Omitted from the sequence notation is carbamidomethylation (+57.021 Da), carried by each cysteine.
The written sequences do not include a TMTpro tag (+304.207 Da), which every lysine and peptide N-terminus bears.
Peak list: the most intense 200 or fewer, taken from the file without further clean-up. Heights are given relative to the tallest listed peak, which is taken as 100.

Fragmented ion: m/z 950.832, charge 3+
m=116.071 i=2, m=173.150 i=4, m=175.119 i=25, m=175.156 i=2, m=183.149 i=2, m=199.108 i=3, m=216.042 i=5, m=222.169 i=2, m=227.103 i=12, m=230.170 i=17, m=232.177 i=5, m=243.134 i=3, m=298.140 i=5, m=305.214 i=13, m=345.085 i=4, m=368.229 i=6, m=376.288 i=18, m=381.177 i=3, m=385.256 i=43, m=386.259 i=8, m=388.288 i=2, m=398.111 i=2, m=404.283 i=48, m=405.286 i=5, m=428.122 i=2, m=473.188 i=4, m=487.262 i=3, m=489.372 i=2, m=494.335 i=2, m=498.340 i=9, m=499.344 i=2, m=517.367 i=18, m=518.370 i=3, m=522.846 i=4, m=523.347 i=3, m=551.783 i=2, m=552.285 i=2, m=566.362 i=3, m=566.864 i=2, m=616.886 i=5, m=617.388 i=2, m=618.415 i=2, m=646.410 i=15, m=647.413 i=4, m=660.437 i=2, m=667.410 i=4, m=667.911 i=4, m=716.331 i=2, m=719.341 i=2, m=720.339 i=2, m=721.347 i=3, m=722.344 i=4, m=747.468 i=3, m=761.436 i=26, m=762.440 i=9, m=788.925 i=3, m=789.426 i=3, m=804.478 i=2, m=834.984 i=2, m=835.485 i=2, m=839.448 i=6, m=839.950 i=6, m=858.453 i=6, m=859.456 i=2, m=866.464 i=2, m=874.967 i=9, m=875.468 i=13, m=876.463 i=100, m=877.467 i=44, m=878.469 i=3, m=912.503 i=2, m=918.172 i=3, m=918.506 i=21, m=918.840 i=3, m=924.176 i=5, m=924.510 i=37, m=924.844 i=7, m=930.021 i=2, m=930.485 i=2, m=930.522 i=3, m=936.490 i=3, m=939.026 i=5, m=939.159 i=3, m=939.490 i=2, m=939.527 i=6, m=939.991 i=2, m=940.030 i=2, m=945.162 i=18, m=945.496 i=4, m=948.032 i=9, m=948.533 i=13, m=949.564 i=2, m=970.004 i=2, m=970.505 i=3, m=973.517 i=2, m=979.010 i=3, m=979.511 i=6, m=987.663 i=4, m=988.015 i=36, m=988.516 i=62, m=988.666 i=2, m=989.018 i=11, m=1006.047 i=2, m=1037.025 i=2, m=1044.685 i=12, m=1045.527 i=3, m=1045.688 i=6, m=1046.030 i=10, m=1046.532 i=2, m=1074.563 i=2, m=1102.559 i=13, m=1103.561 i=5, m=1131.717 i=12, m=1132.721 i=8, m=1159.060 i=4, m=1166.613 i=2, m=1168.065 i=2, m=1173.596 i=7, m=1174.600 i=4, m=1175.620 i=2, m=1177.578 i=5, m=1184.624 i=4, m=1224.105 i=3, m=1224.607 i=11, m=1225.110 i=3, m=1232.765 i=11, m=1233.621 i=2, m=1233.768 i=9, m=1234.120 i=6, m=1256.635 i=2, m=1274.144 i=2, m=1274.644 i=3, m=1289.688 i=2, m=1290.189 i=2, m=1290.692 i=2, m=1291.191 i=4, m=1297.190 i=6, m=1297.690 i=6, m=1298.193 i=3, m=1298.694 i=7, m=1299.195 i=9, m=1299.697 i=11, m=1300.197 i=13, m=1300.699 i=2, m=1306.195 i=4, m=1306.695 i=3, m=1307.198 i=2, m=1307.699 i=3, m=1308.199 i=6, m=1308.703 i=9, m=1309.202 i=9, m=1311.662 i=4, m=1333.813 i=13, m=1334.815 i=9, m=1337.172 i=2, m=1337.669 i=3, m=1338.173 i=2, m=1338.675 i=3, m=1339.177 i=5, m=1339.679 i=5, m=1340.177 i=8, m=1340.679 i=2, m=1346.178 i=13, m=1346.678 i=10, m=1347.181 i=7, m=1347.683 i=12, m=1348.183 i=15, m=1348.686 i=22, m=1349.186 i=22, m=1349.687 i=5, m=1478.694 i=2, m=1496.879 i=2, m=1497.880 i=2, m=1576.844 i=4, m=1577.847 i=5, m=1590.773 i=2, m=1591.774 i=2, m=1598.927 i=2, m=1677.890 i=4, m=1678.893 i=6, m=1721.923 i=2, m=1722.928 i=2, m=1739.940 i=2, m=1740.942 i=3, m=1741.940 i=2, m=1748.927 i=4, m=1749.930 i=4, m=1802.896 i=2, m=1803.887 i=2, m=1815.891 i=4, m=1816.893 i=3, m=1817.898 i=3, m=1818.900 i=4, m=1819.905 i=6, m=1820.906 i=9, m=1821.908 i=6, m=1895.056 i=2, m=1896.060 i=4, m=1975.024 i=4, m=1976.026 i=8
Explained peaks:
175.119: y1
199.108: int(PE-CO)
216.042: imm Y(ph)
227.103: int(PE)
243.134: int(LE)
298.140: int(PEA)
305.214: cleaved tag
345.085: int(TY[Phospho])
368.229: y3-NH3
376.288: a1
385.256: y3
386.259: y3 M+1
404.283: b1
405.286: b1 M+1
473.188: int(LEDD)
489.372: a2
494.335: y6++
498.340: y4
499.344: y4 M+1
517.367: b2
518.370: b2 M+1
522.846: y7++
523.347: y7++ M+1
566.362: y8++
566.864: y8++ M+1
616.886: y9++
617.388: y9++ M+1
618.415: a3
646.410: b3
647.413: b3 M+1
660.437: int(GGKI)
667.410: y10++
667.911: y10++ M+1
761.436: b4
762.440: b4 M+1
788.925: y11++
789.426: y11++ M+1
839.448: y12++
839.950: y12++ M+1
858.453: b5-H2O
859.456: b5-H2O M+1
874.967: y13++
875.468: y13++ M+1
876.463: b5
877.467: b5 M+1
878.469: b5 M+2
918.172: parent-H3PO4+++
930.485: y14-H2O++
945.162: parent-NH3+++
945.496: parent-NH3+++ M+1
973.517: b6
979.010: y15-H2O++
979.511: y15-H2O++ M+1
987.663: y6
988.015: y15++
988.516: y15++ M+1
988.666: y6 M+1
989.018: y15++ M+2
1037.025: y16-NH3++
1044.685: y7
1045.527: y16++
1045.688: y7 M+1
1074.563: a7
1102.559: b7
1103.561: b7 M+1
1131.717: y8
1132.721: y8 M+1
1159.060: y18-NH3++
1168.065: b16-H2O++
1173.596: b8
1174.600: b8 M+1
1224.105: y19++
1224.607: b17-H2O++
1225.110: b17-H2O++ M+1
1232.765: y9
1233.621: b17++
1233.768: y9 M+1
1256.635: b9-H2O
1333.813: y10
1334.815: y10 M+1
1576.844: y11
1577.847: y11 M+1
1677.890: y12
1678.893: y12 M+1
1748.927: y13
1749.930: y13 M+1
1975.024: y15
1976.026: y15 M+1
Proposed sequence: VLEDDPEATY[Phospho]TTSGGKIPIR
Confidence: 0.99
PTMs: phosphorylation on Y10; Calculated mass: 2849.4709 Da; Bond coverage: 17 of 19; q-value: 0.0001; Protein: Ephrin type-A receptor 2 (EPHA2, P29317); Organism: Homo sapiens; Neutral mass: 2849.474 Da

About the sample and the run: Organism of origin: Homo sapiens. Tyrosine phosphoproteome profiling of tyrosine kinase-driven non-small cell lung cancer cell lines that are tolerant or sensitive to genotype-matched kinase inhibitors (MET, ALK, EGFR), comparing basal and inhibitor-treated phosphotyrosine signaling. Each run is one TMTpro multiplex combining several cell lines and treatment conditions for one driver kinase. Urea lysis, reduction/alkylation, trypsin digestion, C18 desalting, TMTpro labelling and pooling, anti-phosphotyrosine (4G10, PT-66) immunoprecipitation plus Fe-NTA enrichment; 140-min C18 nanoLC gradient, DDA on Orbitrap Exploris 480. Recorded for this sample: material: cultured cancer cells; medium: RPMI-1640 with 10% FBS; extract: phosphotyrosine peptide immunoprecipitation then Fe-NTA enrichment. Digestion of the proteins employed trypsin. The instrument was Orbitrap Exploris 480, and the fragmentation method was HCD.